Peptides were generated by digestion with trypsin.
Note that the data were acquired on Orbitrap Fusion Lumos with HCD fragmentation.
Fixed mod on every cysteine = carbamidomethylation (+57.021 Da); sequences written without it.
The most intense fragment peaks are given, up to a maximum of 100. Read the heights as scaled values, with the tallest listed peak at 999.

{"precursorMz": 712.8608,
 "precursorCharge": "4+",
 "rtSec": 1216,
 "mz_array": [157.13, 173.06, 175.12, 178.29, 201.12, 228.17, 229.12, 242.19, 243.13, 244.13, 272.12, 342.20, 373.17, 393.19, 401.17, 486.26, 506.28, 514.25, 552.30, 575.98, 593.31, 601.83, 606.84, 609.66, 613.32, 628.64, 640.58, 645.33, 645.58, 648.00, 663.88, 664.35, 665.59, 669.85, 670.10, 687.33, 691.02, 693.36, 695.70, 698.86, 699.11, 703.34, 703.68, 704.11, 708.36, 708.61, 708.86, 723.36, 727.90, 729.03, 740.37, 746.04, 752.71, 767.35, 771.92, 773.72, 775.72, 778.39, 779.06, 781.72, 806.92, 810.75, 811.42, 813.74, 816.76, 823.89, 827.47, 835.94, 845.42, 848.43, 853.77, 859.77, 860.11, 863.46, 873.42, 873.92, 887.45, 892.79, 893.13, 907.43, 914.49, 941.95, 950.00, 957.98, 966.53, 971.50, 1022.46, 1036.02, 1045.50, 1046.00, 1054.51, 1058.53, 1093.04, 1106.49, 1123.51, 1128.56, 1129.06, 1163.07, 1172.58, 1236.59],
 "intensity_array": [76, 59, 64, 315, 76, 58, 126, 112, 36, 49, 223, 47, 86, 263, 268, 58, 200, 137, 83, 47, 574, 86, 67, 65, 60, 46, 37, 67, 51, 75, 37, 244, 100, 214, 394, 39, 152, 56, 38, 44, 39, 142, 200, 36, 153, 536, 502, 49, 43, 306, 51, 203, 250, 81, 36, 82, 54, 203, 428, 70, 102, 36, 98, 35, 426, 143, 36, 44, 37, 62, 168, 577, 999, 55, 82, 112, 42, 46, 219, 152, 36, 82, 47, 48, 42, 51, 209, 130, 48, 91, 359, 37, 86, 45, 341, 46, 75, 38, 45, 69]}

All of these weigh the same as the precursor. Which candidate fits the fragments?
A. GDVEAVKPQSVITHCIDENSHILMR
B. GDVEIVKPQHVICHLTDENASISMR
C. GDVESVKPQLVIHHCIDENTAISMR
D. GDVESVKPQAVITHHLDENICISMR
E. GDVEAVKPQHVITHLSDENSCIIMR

B, GDVEIVKPQHVICHLTDENASISMR. Matched b and y ions per candidate: 9 for A, 44 for B, 11 for C, 13 for D and 10 for E.

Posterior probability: 99%
Annotation:
ion	m/z
y1	175.12
y3	393.19
y4	506.28
y5	593.31
y6	664.35
y7	778.39
y8	907.43
y9	1022.46
y10	1123.51
y11	1236.59
y12++	687.33
y13++	767.35
y14++	823.89
y15++	873.42
y16++	941.95
y18++	1054.51
y18+++	703.34
y19+++	746.04
y20+++	779.06
y21+++	816.76
y22+++	859.77
y23+++	892.79
y23++++	669.85
b2	173.06
b3	272.12
b4	401.17
b5	514.25
b6	613.32
b9	966.53
b10++	552.30
b11++	601.83
b14++	806.92
b15++	863.46
b15+++	575.98
b16+++	609.66
b17++	971.50
b17+++	648.00
b18++	1036.02
b18+++	691.02
b19++	1093.04
b19+++	729.03
b20++	1128.56
b20+++	752.71
b21+++	781.72
b23+++	848.43
y10-NH3	1106.49
y18-H2O++	1045.50
y18-NH3++	1046.00
b21-H2O++	1163.07
a3	244.13
a4	373.17
a5	486.26
p-H2O++++	708.36
p-NH3++++	708.61
internal-SI	201.12
internal-VK	228.17
internal-VE	229.12
internal-EI	243.13
internal-VEI	342.20
y23++++ isotope	670.10
y18+++ isotope	703.68
p-NH3++++ isotope	708.86
y22+++ isotope	860.11
y15++ isotope	873.92
b20++ isotope	1129.06